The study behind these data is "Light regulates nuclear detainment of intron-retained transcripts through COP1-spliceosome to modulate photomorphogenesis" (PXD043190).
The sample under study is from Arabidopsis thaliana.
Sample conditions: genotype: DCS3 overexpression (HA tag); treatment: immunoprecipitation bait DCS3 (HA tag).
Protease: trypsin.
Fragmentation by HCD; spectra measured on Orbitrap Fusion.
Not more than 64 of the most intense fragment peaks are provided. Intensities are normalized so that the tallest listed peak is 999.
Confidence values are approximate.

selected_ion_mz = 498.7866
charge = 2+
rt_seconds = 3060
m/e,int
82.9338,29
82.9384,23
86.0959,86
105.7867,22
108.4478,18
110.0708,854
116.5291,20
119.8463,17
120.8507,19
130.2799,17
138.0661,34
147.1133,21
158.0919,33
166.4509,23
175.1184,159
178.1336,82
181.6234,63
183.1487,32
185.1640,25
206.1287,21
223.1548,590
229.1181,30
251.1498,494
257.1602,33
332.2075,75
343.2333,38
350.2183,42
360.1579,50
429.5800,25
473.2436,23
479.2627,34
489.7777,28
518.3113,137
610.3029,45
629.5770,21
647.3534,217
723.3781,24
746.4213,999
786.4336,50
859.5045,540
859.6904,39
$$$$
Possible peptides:
1. HLVEMLVR [99%]
Molecular formula: C44H77N13O11S | Monoisotopic mass: 995.5586 Da | Precursor mass error: +0.0 ppm | Explained intensity: 88% | Precursor neutral mass: 995.559 Da
Peak annotations: 86.0959 [immonium L/I], 110.0708 [immonium H], 158.0919 [y1-NH3], 175.1184 [y1], 223.1548 [a2], 229.1181 [int(VE)], 251.1498 [b2], 257.1602 [y2-NH3], 332.2075 [b3-H2O], 350.2183 [b3], 360.1579 [int(VEM)], 473.2436 [int(LVEM)], 479.2627 [b4], 489.7777 [precursor-H2O^2], 518.3113 [y4], 610.3029 [b5], 647.3534 [y5], 723.3781 [b6], 746.4213 [y6], 859.5045 [y7]